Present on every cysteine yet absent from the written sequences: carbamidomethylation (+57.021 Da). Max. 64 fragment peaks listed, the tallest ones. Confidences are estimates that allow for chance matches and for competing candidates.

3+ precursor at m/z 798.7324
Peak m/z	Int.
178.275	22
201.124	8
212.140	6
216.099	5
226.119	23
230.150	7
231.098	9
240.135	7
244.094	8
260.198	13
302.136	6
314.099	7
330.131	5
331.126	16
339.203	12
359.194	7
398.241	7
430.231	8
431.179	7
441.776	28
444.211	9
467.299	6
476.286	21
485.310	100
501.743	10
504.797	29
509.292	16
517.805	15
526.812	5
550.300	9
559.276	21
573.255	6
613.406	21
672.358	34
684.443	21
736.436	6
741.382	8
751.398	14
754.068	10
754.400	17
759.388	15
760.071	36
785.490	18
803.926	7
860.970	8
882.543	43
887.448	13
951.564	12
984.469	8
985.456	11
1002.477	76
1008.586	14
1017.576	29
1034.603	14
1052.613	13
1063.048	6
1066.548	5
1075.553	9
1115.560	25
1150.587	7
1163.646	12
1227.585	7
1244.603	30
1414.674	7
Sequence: KTEAELSQDLETS(ph)PTAKPQIK, probability 0.99
PTMs: phosphorylation on S13
Theoretical neutral mass: 2393.1727 Da
Mass error: +1.1 ppm
Explained intensity: 71%
Backbone bonds with an ion: 16 of 20
Measured neutral mass: 2393.175 Da
Residues whose order the peaks leave open: K1-T2, T12-S13, P18-Q19, I20-K21
Interpreted peaks:
* 485.310 = y4
* 1002.477 = b9
* 882.543 = y8
* 672.358 = b6
* 1244.603 = b11
* 441.776 = y8(2+)
* 1115.560 = b10
* 226.119 = int(PQ)
* 684.443 = y6
* 559.276 = b5
* 476.286 = y9-98(2+)
* 613.406 = y5
* 785.490 = y7
* 331.126 = int(SQD)
* 759.388 = b7
* 260.198 = y2
* 887.448 = b8
* 1052.613 = y10-98
* 339.203 = int(PQI)
* 951.564 = y9-98
* 985.456 = b9-17
* 501.743 = b9(2+)
* 1075.553 = b20-98(2+)
* 444.211 = int(LSQD)
* 231.098 = int(TE)
* 984.469 = b9-18
* 741.382 = b7-18
* 430.231 = b4
* 244.094 = int(QD)
* 201.124 = int(LS)
* 230.150 = b2
* 359.194 = b3
* 1414.674 = b13-98
* 1150.587 = y10
* 431.179 = int(TEAE)
* 398.241 = int(PTAK)
* 1227.585 = b11-17
* 467.299 = y4-18
* 212.140 = b2-18
* 302.136 = int(TEA)
* 330.131 = int(EAE)
* 216.099 = int(SQ)
* 526.812 = y10-98(2+)

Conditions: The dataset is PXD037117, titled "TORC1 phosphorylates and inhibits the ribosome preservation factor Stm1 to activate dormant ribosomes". The study covers Saccharomyces cerevisiae and Homo sapiens. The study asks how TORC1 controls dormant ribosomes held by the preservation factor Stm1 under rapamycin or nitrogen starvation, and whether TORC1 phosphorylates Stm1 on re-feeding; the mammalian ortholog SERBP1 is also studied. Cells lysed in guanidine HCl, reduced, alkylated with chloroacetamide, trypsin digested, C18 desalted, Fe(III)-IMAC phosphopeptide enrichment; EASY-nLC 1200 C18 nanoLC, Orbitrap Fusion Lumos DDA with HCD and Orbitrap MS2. Instrument used: Orbitrap Fusion Lumos.